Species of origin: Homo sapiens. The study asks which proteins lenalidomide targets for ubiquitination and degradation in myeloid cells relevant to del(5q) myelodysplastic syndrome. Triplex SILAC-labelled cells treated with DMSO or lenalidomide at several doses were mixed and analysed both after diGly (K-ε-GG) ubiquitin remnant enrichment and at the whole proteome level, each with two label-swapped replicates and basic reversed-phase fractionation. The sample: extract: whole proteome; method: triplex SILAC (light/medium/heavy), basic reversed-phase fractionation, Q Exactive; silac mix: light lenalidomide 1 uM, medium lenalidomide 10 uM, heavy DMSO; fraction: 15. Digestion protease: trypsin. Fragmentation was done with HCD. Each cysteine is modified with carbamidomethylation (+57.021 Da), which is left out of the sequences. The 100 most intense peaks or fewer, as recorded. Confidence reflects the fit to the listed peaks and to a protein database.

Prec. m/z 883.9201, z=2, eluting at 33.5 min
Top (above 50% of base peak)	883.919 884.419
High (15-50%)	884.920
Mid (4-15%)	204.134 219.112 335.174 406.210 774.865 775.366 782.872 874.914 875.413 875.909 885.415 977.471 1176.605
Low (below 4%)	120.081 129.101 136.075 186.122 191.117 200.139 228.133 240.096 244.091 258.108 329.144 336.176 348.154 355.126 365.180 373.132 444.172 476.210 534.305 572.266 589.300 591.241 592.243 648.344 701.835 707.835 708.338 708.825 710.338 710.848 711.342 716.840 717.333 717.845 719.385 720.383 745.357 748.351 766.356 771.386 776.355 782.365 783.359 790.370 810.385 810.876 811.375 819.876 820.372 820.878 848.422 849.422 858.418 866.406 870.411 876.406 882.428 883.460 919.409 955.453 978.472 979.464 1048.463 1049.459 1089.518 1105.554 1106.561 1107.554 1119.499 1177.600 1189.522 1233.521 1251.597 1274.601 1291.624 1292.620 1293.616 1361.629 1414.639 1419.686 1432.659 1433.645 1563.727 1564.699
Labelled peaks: y2 (204.134); y3 (335.174); y4 (406.210); y5 (534.305); y6 (648.344); y7 (719.385); y8 (848.422); y9 (977.471); y10 (1105.554); y11 (1176.605); y12 (1291.624); y13 (1419.686); y13^2 (710.338); y14^2 (774.865); y15^2 (810.385); b2 (219.112); b3 (348.154); b4 (476.210); b5 (591.241); b7 (790.370); b8 (919.409); b9 (1048.463); b10 (1119.499); b11 (1233.521); b12 (1361.629); b13 (1432.659); b13^2 (716.840); b14 (1563.727); b14^2 (782.365); b15^2 (810.876); y1-H2O (129.101); y2-H2O (186.122); y12-NH3 (1274.601); y13-NH3^2 (701.835); y14-NH3^2 (766.356); b13-H2O (1414.639); b13-H2O^2 (707.835); a2 (191.117); precursor-H2O^2 (874.914); precursor-NH3^2 (875.413); precursor^2 (883.919); AK internal (200.139); EQ-H2O internal (240.096); QD internal (244.091); EQ internal (258.108); AEQ internal (329.144); EQD-H2O internal (355.126); EQD internal (373.132); AEQD internal (444.172); Imm-F (120.081); y3+i (336.176); b5+i (592.243); b13-H2O^2+i (708.338); y7+i (720.383); y14^2+i (775.366); b14^2+i (782.872); b15^2+i (811.375); y8+i (849.422); precursor-NH3^2+i (875.909); precursor-NH3^2+2i (876.406); precursor^2+i (884.419); precursor^2+2i (884.920); precursor^2+3i (885.415); y9+i (978.472); b9+i (1049.459); y10+i (1106.561); y11+i (1177.600); y12+i (1292.620); y12+2i (1293.616)
What it could be:
  FAEQDAKEEANKAMGK (confident, 99%)
Molecular formula: C74H119N21O27S; Calculated mass: 1765.8305 Da; Precursor error: -2.7 ppm; Source protein: Peptidyl-prolyl cis-trans isomerase FKBP5 (FKBP5, Q13451); Protein's organism: Homo sapiens